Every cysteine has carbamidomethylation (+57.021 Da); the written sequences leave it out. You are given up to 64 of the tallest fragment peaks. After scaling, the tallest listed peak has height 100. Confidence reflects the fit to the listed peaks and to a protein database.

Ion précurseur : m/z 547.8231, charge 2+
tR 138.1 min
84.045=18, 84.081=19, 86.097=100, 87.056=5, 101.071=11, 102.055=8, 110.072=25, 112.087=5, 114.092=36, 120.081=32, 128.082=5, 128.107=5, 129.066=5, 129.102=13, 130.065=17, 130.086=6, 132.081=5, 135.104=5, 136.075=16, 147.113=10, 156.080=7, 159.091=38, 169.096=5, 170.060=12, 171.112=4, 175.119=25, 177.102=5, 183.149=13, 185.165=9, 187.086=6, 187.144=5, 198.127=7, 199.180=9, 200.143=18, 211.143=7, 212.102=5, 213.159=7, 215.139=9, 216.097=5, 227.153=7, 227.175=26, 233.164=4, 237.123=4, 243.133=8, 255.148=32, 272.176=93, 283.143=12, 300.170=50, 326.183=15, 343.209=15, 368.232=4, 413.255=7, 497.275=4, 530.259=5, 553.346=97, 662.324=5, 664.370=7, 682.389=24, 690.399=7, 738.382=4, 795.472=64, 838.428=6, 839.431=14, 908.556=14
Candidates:
#1 WLLEPIPAR | 0.99
PTMs: none | Calculated mass: 1093.6284 Da | Neutral mass: 1093.632 Da | Order not fixed by the main ion series: P5-I6, P7-A8
Peak annotations: {"84.045": "imm(E-H2O)", "86.097": "imm(L/I)", "102.055": "imm(E)", "112.087": "imm(R-NH3)", "159.091": "imm(W)", "169.096": "PA internal", "175.119": "y1", "183.149": "PI-CO internal", "199.180": "LL-CO internal", "211.143": "PI internal", "215.139": "LE-CO internal", "227.175": "LL internal", "243.133": "LE internal", "272.176": "a2", "300.170": "b2", "326.183": "y3-NH3", "343.209": "y3", "413.255": "b3", "553.346": "y5", "682.389": "y6", "795.472": "y7", "908.556": "y8"}

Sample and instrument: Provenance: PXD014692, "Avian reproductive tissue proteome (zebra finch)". The biological material was derived from Taeniopygia guttata. Sample details: run type: fraction series; extract: RIPA buffer protein extract, SDS-PAGE in-gel tryptic digest. Digestion was done with trypsin. Fragmentation by HCD; spectra measured on Q Exactive.